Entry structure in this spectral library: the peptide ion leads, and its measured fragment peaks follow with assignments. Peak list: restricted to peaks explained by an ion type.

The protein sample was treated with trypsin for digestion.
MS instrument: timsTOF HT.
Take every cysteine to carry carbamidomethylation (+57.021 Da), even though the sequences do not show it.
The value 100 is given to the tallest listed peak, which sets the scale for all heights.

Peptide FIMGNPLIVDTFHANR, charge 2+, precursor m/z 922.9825
360.2008 1 y3
535.2693 2 a5
546.2313 1 b5-NH3
563.2638 5 b5
698.8766 1 y12++
745.3784 1 y6
756.3757 1 b7-NH3
773.4023 3 b7
792.9009 4 y14++
860.3986 4 y7
886.4853 3 b8
959.4725 7 y8
985.5566 1 b9
1072.5531 3 y9
1282.6927 12 y11
1453.7528 5 y13
1566.7841 1 y14-H2O
1844.9534 100 precursor
Certainty: near certain